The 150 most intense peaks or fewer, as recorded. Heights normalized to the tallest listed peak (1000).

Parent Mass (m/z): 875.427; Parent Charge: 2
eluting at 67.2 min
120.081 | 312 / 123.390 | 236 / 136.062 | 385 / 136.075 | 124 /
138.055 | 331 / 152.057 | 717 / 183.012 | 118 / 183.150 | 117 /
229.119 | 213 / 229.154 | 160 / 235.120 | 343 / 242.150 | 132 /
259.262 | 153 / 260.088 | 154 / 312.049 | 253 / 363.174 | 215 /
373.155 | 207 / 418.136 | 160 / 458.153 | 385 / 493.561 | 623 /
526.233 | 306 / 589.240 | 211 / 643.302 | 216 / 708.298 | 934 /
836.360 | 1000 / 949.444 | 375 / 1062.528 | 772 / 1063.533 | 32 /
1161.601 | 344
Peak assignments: 708.298 = y_5 | 836.360 = y_7 | 949.444 = y_8 | 1062.528 = y_9 | 1161.601 = y_10 | 260.088 = b_3 | 589.240 = b_6 | 458.153 = b_5-H2O | 229.119 = internal DL | 235.120 = internal PH | 242.150 = internal IGA | 136.075 = imm Y | 1063.533 = y_9 M+1
Suggested sequence: DGSTDLVLIGAPHYYE (prob. 0.90)
Modified residues: none
Molecular formula: C79H116N18O27
Calculated monoisotopic mass: 1748.8257 Da
Matched intensity: 53%
Precursor neutral mass: 1748.839 Da
Residues the ladder does not order: D1-S3, T4-L6, G10-A11, P12-E16

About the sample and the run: Sample source (organism): Homo sapiens. The study identifies influenza B virus peptides presented by HLA-B*07:02, -B*08:01 and -B*35:01, using C1R B-lymphoblastoid cells transfected with each allele, infected with influenza B or left uninfected, and profiling HLA class I immunopeptidomes. This deposit holds the uninfected C1R.B*07:02 and C1R.B*35:01 samples, each split into 9 peptide fraction pools. Sample conditions: strain: C1R.B*35:01; material: B-lymphoblastoid cells; genotype: transfected with HLA-B*35:01; treatment: uninfected; extract: HLA class I peptides immunopurified with W6/32 antibody; fraction: pool 6. Enzyme field: none; sample not digested. The peptides were measured on Q Exactive.